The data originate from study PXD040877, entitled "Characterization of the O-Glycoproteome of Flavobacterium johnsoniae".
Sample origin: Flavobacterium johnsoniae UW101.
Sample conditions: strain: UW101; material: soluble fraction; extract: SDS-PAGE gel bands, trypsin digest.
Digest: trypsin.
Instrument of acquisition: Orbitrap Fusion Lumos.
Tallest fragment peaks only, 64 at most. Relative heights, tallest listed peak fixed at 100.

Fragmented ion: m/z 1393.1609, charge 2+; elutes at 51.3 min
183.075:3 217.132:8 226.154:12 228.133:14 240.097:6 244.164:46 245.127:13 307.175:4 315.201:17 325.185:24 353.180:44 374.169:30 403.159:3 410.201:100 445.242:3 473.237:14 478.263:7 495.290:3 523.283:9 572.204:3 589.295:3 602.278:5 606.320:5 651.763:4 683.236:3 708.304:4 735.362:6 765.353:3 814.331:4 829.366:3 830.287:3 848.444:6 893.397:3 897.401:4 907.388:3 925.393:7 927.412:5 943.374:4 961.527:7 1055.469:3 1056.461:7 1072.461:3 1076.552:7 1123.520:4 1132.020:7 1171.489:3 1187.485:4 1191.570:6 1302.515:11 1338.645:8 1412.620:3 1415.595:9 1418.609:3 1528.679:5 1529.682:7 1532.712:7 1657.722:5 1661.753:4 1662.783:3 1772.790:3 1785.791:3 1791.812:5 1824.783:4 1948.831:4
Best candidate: AE[-18.0106]GIGLPFEVEEGHFDDILEQYAPK (85%)
Mods: dehydration on E2
Monoisotopic mass: 2784.3283 Da
Precursor error: -7.5 ppm
Bonds covered: 17 of 24
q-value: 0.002
Organism: Flavobacterium johnsoniae
Fragment ions:
- 410.20: b5
- 244.16: y2
- 353.18: b4
- 374.17: internal PFE
- 325.19: a4
- 315.20: y3
- 228.13: internal GIG
- 473.24: internal PFEV
- 245.13: internal PF
- 226.15: y2-H2O
- 523.28: b6
- 217.13: internal PF-CO
- 1338.65: y11
- 478.26: y4
- 1076.55: y9
- 1132.02: y19++
- 1532.71: y13
- 961.53: y8
- 240.10: b3
- 848.44: y7
- 735.36: y6
- 1191.57: y10
- 602.28: internal PFEVE
- 606.32: y5
- 1123.52: y19-NH3++
- 1661.75: y14
- 1824.78: b17
- 589.30: y5-NH3
- 183.08: b2
- 495.29: a6
- 1772.79: y15-H2O